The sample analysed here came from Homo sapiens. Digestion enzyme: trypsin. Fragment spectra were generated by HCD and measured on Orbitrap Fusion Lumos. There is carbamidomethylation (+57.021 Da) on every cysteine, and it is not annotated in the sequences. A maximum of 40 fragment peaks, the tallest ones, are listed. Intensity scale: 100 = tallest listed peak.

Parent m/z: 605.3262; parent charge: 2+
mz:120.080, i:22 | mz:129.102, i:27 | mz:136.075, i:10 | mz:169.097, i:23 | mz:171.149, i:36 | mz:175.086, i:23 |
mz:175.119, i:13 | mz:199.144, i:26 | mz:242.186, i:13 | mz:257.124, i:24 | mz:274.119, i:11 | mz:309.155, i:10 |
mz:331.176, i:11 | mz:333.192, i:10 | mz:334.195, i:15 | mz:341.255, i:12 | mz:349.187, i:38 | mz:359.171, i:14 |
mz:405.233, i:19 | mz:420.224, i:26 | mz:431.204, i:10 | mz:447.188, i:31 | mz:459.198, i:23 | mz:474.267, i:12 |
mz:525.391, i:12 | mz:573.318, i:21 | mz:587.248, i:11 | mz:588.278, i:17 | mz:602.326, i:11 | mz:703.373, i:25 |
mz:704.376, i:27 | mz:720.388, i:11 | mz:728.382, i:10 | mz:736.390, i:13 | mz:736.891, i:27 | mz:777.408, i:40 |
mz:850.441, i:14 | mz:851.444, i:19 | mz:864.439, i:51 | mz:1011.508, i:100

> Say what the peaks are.
175.119 y1 +R, 573.318 y5, 720.388 y6 +F, 777.408 y7 +G, 864.439 y8 +S, 1011.508 y9 +F, 199.144 b2 +VV, 171.149 a2, 359.171 int(GFGP), 120.080 F immonium

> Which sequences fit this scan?
VVFSGFGPIMR (confidence 99%)
Further peaks fit a co-eluting peptide: LKVPPAINQFTQALDR (3+), giving 242.186 b2, 341.255 b3, 474.267 y4, 602.326 y5, 703.373 y6, 850.441 y7